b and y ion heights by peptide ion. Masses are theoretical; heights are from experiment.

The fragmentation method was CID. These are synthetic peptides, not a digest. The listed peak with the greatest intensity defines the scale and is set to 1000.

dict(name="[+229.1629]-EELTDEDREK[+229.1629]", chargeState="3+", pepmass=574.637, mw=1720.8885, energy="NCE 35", msms=[(331.21, 670, "y3++"), (359.21, 60, "b1"), (376.28, 170, "y1"), (388.73, 910, "y4++"), (453.25, 1000, "y5++"), (488.26, 160, "b2"), (505.32, 210, "y2"), (510.76, 40, "y6++"), (561.29, 20, "y7++"), (601.34, 90, "b3"), (609.30, 110, "b8++"), (617.83, 130, "y8++"), (661.42, 20, "y3"), (673.82, 60, "b9++"), (702.39, 70, "b4"), (817.41, 650, "b5"), (946.46, 240, "b6"), (1061.48, 140, "b7")])

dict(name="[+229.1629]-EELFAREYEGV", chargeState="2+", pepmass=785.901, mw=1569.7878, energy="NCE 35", msms=[(359.21, 235, "b1"), (488.26, 588, "b2"), (552.80, 294, "b7++"), (601.34, 294, "b3"), (634.33, 294, "b8++"), (698.85, 1000, "b9++"), (727.36, 294, "b10++"), (748.41, 412, "b4"), (752.36, 118, "y6"), (819.45, 177, "b5"), (823.39, 118, "y7"), (970.46, 177, "y8"), (1083.55, 353, "y9"), (1212.59, 235, "y10")])

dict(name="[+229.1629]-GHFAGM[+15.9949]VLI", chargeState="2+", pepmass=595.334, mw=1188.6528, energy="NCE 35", msms=[(350.19, 20, "b5++"), (423.71, 180, "b6++"), (424.25, 110, "b2"), (473.24, 1000, "b7++"), (529.79, 660, "b8++"), (571.32, 20, "b3"), (642.36, 40, "b4"), (766.42, 10, "y7"), (846.41, 30, "b6"), (945.48, 20, "b7")])

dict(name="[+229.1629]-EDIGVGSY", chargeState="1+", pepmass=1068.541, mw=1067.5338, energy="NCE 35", msms=[(359.21, 130, "b1"), (474.24, 1000, "b2"), (587.32, 430, "b3"), (644.35, 790, "b4"), (743.41, 920, "b5"), (800.44, 430, "b6"), (887.47, 470, "b7")])